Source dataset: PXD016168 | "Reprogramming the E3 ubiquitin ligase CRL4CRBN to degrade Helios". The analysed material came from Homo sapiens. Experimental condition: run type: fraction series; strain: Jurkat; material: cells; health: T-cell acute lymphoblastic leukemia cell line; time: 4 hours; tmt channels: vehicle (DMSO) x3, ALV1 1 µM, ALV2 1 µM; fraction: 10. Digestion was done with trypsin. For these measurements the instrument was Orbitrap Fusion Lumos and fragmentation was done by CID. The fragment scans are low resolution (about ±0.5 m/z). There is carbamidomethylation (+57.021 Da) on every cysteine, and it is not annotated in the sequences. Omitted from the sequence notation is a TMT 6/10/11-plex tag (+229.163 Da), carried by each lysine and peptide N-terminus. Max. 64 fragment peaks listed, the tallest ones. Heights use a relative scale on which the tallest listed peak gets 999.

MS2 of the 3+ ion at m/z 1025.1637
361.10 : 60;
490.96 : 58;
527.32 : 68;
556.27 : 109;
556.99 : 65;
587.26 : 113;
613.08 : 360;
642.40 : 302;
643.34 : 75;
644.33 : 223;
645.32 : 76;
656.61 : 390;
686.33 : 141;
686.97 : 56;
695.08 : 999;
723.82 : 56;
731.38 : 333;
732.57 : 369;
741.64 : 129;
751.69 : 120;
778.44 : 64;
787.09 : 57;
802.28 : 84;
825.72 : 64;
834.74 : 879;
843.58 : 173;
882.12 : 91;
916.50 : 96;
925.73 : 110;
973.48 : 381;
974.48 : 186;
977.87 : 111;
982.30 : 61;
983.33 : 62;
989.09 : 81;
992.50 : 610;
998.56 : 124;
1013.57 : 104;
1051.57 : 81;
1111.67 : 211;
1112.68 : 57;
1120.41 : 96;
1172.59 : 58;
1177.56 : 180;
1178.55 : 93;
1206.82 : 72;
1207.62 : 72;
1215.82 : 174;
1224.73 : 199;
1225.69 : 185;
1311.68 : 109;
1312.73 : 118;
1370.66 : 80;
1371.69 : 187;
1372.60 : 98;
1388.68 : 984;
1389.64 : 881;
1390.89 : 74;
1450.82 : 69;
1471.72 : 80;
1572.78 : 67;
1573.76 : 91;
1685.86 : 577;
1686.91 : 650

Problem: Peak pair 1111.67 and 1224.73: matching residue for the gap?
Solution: Measured gap 113.06 versus residue mass 113.08: a match to leucine or isoleucine (L/I).

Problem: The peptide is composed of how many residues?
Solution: 28 amino acid residues.

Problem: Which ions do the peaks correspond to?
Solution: 361.10 (y3 +GER), 587.26 (y5 +PE), 644.33 (y6 +G), 731.38 (y7 +S), 916.50 (y9 +GQ), 973.48 (y10 +G), 1120.41 (y11 +F), 1177.56 (y12 +G), 1388.68 (y14 +PN), 695.08 (y14(2+)), 751.69 (y15(2+) +L), 802.28 (y16(2+) +T), 882.12 (y17(2+) +C), 925.73 (y18(2+) +S), 982.30 (y19(2+) +L), 527.32 (b3 +SPL), 642.40 (b4 +D), 998.56 (b8), 1111.67 (b9 +L), 1224.73 (b10 +L), 613.08 (b10(2+)), 1311.68 (b11 +S), 656.61 (b11(2+)), 1471.72 (b12 +C), 1572.78 (b13 +T), 787.09 (b13(2+)), 1685.86 (b14 +L), 843.58 (b14(2+)), 977.87 (b17(2+) +PNG), 1215.82 (b22(2+)), 834.74 (b14-18(2+)), 643.34 (b4 iso1), 645.32 (y6 iso1), 974.48 (y10 iso1), 1112.68 (b9 iso1), 1178.55 (y12 iso1), 1225.69 (b10 iso1), 1389.64 (y14 iso1), 1686.91 (b14 iso1)

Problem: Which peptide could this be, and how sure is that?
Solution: SPLDPDSGLLSCTLPNGFGGQSGPEGER (very high)